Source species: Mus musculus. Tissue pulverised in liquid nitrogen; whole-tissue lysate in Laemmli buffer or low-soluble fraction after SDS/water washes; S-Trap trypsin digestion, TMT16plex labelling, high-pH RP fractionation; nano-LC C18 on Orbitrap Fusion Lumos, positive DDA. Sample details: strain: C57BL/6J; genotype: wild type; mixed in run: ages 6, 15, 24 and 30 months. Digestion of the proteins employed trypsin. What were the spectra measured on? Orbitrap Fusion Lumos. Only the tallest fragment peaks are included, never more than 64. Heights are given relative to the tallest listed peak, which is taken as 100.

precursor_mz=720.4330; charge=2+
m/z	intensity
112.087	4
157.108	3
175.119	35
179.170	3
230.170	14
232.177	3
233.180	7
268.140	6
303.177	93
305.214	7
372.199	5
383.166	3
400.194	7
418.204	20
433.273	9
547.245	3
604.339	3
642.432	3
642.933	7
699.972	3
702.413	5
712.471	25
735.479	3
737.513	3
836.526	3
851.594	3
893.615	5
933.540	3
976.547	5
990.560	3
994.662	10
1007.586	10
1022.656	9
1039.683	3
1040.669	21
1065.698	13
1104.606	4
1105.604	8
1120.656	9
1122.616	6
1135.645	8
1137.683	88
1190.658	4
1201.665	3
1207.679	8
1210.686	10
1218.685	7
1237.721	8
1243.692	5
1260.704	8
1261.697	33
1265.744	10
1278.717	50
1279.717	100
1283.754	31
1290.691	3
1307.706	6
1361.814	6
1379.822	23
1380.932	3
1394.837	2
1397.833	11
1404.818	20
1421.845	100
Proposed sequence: (tmtpro)-QGNTK(tmtpro)QR (confidence 98%)
Modifications: a TMTpro tag on the N-terminus and a TMTpro tag on K5
Molecular formula: C48[13C]14H108N16[15N]4O18
Theoretical neutral mass: 1438.8502 Da
Precursor error: +0.9 ppm
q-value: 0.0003
Observed mass: 1438.851 Da
Order not fixed by the main ion series: G2-N3
Peak assignments: 112.087: immonium R-17 | 157.108: y1-18 | 175.119: y1 | 303.177: y2 | 305.214: tag ion | 433.273: b1 | 604.339: b3 | 735.479: y3 | 836.526: y4 | 933.540: y5-17 | 990.560: y6-17 | 1007.586: y6 | 1120.656: b5-17 | 1137.683: b5 | 1265.744: b6